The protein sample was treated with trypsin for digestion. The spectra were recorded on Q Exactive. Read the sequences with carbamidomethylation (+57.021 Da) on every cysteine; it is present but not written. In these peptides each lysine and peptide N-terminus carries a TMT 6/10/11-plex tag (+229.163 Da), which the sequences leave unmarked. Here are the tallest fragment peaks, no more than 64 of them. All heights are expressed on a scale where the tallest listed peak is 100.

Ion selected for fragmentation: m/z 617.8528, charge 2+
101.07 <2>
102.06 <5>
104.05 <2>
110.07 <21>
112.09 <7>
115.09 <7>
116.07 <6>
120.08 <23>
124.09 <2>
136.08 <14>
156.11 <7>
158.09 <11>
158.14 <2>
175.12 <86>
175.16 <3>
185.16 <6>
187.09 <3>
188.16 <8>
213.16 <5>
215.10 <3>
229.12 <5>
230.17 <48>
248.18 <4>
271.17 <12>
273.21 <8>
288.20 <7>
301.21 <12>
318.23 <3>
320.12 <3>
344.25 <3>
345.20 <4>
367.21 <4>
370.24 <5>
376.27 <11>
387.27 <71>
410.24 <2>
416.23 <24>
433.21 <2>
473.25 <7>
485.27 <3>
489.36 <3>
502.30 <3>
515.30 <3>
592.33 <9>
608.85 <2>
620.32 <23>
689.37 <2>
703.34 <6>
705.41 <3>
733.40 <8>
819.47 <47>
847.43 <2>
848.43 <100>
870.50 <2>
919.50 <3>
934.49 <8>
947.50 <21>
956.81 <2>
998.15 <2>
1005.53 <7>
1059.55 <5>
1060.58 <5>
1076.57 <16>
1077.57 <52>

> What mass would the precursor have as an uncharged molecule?
It comes to 1233.691 Da, via (m/z − 1.00728) × 2.

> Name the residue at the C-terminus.
That is arginine (R).

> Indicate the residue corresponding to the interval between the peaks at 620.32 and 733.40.
The residue mass of leucine or isoleucine (L/I) is 113.08, which matches the gap of 113.08.

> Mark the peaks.
175.12: y1+, 288.20: y2+, 387.27: y3+, 502.30: y4+, 819.47: y7+, 410.24: y7++, 934.49: y8+, 301.21: b1+, 416.23: b2+, 473.25: b3+, 620.32: b4+, 733.40: b5+, 848.43: b6+, 947.50: b7+, 1060.58: b8+, 158.09: y1-NH3+, 271.17: y2-NH3+, 370.24: y3-NH3+, 485.27: y4-NH3+, 273.21: a1+, 592.33: a4+, 705.41: a5+, 919.50: a7+, 608.85: p-H2O++, 185.16: internal VI-CO, 213.16: internal VI, 215.10: internal DV, 229.12: internal LD, 320.12: internal DGF, 433.21: internal DGFL, 112.09: immonium R-NH3, 120.08: immonium F, 230.17: cleaved tag

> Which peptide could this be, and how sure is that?
  ADGFLDVIR (0.99)

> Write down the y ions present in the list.
y1, y2, y3, y4, y7 and y8.

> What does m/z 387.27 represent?
The peak at m/z 387.27 comes from y3+, that is, the last 3 residues (VIR), charge 1+.

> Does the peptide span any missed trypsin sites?
Zero missed sites.

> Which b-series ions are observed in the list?
b1, b2, b3, b4, b5, b6, b7 and b8.